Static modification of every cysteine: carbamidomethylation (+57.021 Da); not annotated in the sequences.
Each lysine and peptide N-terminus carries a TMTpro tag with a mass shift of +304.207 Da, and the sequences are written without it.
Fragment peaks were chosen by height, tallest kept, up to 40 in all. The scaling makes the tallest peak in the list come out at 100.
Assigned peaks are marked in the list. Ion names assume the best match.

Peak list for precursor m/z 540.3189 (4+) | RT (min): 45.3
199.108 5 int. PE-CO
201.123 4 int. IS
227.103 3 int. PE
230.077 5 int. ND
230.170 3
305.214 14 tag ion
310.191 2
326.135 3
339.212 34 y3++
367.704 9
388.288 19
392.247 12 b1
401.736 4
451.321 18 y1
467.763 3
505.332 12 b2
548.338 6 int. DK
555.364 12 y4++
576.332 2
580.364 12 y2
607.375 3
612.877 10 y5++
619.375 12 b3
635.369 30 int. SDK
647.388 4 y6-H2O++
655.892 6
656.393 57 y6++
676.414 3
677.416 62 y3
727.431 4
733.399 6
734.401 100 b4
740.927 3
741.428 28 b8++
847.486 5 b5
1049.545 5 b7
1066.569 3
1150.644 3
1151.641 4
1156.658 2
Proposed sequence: SLNDISDKPEK
Est. probability: 99%
Modified residues: only the fixed ones
Elemental formula: C76[13C]21H163N17[15N]6O30
Theoretical neutral mass: 2157.2463 Da
Source protein: Electrogenic sodium bicarbonate cotransporter 1 (Slc4a4, O88343)
Neutral mass: 2157.246 Da
Termini: one end was not made by the enzyme
Residues whose order the peaks leave open: none

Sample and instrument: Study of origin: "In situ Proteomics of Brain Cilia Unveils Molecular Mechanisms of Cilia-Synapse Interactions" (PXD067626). The biological source of the sample is Mus musculus. Conditions of this sample: extract: streptavidin-enriched biotinylated proteins; fraction: fraction 5. The protease used was trypsin. Precursors were fragmented using HCD.